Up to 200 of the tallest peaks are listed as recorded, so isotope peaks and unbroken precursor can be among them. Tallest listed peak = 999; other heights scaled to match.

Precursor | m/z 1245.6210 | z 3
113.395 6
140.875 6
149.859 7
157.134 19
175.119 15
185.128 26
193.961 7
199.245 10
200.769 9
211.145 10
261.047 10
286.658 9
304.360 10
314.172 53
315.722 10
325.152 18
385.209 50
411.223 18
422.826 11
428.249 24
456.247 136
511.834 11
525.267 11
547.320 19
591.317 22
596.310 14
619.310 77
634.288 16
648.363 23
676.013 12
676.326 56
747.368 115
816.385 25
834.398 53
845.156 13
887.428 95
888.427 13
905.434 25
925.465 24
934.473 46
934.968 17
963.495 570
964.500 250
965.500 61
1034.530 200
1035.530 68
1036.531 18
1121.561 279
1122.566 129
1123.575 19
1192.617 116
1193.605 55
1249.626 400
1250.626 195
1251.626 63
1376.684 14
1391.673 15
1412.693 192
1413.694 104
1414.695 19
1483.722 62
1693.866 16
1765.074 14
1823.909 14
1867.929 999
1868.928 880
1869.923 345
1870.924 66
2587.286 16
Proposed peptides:
- YWKEHHFEGIALVEKALQAAYGASAPSMTSATLR isolated at M+1 | leaning, 70%
- YWKEHHFEGIALVEKALQ(+0.98)AAYGASAPSMTSATLR | doubtful, 20%
Protein: Aldo-keto reductase family 7 member A3 (AKR7A3, O95154); Residues: 236-269; Species: Homo sapiens
Identified fragments, taking the likeliest candidate:
- 175.119: y1
- 547.320: y5
- 648.363: y6
- 963.495: y9
- 1034.530: y10
- 1121.561: y11
- 1192.617: y12
- 1249.626: y13
- 1412.693: y14
- 1483.722: y15
- 1867.929: b15
- 934.473: b15(2+)
- 747.368: b12-H2O(2+)
- 925.465: b15-H2O(2+)
- 157.134: internal IA-CO
- 185.128: internal IA
- 428.249: internal VEKA
- 934.968: b15(2+)+i
- 964.500: y9+i
- 965.500: y9+2i
- 1035.530: y10+i
- 1036.531: y10+2i
- 1122.566: y11+i
- 1123.575: y11+2i
- 1250.626: y13+i
- 1251.626: y13+2i
- 1413.694: y14+i
- 1414.695: y14+2i
- 1868.928: b15+i
- 1869.923: b15+2i
- 1870.924: b15+3i

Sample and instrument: Derived from Homo sapiens. Enzyme used for proteolysis: trypsin. MS2 fragmentation method: HCD.